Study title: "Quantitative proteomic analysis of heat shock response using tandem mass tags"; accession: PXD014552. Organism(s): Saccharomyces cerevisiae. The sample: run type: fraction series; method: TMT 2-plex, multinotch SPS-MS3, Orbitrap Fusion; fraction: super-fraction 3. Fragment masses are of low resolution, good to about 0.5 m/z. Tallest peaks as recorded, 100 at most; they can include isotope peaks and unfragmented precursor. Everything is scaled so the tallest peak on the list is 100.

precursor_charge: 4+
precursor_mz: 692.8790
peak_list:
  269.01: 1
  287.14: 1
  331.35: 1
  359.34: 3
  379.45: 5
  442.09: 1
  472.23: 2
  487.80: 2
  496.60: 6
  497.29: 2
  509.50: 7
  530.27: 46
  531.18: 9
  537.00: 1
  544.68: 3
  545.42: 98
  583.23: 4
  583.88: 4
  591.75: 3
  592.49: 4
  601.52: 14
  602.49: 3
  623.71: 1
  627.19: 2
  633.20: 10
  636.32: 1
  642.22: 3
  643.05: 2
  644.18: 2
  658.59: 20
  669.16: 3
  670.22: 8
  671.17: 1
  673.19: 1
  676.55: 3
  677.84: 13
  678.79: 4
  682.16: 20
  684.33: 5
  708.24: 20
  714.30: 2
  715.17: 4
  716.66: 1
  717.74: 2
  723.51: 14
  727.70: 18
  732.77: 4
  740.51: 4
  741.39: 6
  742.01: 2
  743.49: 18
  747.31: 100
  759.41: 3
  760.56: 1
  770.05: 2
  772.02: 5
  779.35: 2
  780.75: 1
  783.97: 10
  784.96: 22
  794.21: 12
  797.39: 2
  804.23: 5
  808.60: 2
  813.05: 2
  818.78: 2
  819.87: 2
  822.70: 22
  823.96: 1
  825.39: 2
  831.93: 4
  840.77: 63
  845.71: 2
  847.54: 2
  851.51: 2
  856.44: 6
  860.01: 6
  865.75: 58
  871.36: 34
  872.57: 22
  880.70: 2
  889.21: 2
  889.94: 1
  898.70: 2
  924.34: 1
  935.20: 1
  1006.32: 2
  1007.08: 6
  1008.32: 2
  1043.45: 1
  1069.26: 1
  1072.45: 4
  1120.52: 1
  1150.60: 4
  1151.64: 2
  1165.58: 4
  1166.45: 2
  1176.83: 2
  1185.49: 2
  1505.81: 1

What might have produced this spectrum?
(tmt)-EIERGC(cam)DLLVATPGRLNDLLER [99%]

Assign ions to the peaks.
530.27: y4, 759.41: y6, 677.84: y12(2+), 727.70: y13(2+), 783.97: y14(2+), 840.77: y15(2+), 723.51: y19(3+), 359.34: b1, 472.23: b2, 601.52: b3, 379.45: b4(2+), 545.42: b7(2+), 658.59: b9(2+), 708.24: b10(2+), 743.49: b11(2+), 794.21: b12(2+), 871.36: b14(2+), 633.20: b15(3+), 747.31: b18(3+), 822.70: b20(3+), 865.75: b21(3+), 740.51: b4-NH3, 784.96: b12-H2O(2+) or b19(3+), 531.18: y4 M+1, 602.49: b3 M+1, 760.56: y6 M+1

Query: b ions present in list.
b1, b2, b3, b4, b7, b9, b10, b11, b12, b14, b15, b18, b20 and b21.

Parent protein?
ATP-dependent RNA helicase DED1 (DED1, P06634), residues 271 to 292.

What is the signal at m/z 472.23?
Ion b2 is the peak at m/z 472.23: the first 2 residues (EI), charge 1+.

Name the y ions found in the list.
y4, y6, y12, y13, y14, y15 and y19.